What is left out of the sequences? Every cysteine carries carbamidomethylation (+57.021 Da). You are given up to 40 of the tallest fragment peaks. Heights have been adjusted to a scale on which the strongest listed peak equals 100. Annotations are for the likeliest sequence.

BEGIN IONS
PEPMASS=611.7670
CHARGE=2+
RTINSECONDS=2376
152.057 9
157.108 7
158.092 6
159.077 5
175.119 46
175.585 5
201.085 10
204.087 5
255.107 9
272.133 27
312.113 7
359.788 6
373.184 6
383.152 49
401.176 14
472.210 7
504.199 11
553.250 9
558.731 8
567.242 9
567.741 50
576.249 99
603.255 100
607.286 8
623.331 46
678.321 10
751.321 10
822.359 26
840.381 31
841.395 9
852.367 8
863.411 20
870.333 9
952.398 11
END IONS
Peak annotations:
312.113 → y3
383.152 → y4
751.321 → y8
822.359 → y9
272.133 → b2
401.176 → b3
472.210 → b4
840.381 → b8
567.242 → b11(2+)
255.107 → b2-NH3
558.731 → b11-NH3(2+)
373.184 → a3
603.255 → p-NH3(2+)
201.085 → internal EA
Candidate: RDEAPAAEAAEA, carrying a sodium ion in place of a proton (+21.982 Da) at an undetermined site
Chance of being right: 0.90
Protein match: Small ribosomal subunit protein uS5 (rpsE, Q5LW41)
Residues: 179-190
Precursor neutral mass: 1221.519 Da

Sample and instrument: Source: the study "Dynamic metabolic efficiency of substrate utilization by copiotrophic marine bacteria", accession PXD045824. The study covers Alteromonas macleodii and Ruegeria pomeroyi DSS-3. Conditions of this sample: strain: DSS-3; material: cells; medium: acetate. Protease used: trypsin. Source instrument: Orbitrap Fusion.